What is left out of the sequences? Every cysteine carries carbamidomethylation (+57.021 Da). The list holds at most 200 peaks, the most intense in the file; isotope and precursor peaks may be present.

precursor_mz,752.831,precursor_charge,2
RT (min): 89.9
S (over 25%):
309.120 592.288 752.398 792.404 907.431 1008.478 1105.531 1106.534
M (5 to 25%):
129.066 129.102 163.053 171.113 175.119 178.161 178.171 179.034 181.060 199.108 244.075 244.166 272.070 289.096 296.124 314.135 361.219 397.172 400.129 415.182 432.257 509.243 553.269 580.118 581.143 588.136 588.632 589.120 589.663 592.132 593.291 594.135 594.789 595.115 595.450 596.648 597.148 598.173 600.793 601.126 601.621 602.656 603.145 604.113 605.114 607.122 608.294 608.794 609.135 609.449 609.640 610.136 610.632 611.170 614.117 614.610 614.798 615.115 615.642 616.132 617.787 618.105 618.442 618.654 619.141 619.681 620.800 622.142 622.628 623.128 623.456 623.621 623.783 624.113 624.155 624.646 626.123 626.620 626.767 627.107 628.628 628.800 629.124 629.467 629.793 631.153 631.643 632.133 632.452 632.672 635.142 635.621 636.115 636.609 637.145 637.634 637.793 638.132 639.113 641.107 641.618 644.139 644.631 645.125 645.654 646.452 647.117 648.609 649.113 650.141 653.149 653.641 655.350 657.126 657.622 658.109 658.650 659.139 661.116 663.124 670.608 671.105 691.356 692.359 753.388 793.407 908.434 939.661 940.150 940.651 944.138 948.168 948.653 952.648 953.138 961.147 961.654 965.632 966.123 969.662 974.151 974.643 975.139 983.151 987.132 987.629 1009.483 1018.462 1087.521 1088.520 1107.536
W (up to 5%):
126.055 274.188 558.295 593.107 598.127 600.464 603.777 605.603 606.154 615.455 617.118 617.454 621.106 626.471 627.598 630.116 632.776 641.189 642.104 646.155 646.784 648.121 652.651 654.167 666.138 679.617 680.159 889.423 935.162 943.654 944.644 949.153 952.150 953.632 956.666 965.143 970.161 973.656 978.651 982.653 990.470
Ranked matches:
* [Gln->pyro-Glu]-QCQPTDTVCASVR, probability 99%
Molecular formula: C59H97N19O23S2
Explained intensity: 33%
Backbone bonds with an ion: 11 of 12
Protein match: Lymphocyte antigen 6H (Ly6h, Q9WUC3)
Order not fixed by the main ion series: Q1-C2
Labelled peaks: y1 = 175.119, a2 = 244.075, b2 = 272.070, y2 = 274.188, int. PTD-H2O = 296.124, int. PTD = 314.135, y3 = 361.219, b3 = 400.129, int. PTDT = 415.182, y4 = 432.257, y10^2 = 553.269, y5 = 592.288, y5 isotope = 593.291, y11-H2O^2 = 608.294, y11-H2O^2 isotope = 608.794, y6 = 691.356, y6 isotope = 692.359, y7 = 792.404, y7 isotope = 793.407, y8-H2O = 889.423, y8 = 907.431, y8 isotope = 908.434, y9-H2O = 990.470, y9 = 1008.478, y9 isotope = 1009.483, y10-H2O = 1087.521, y10-H2O isotope = 1088.520, y10 = 1105.531, y10 isotope = 1106.534, y10 2nd isotope = 1107.536

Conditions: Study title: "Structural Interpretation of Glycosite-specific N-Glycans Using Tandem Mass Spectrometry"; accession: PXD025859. The sample: organism: Mus musculus; material: brain; treatment: untreated; extract: C18 desalting, MAX then HILIC glycopeptide enrichment. For digestion, trypsin was used. Spectra were recorded on Orbitrap Fusion Lumos using HCD fragmentation.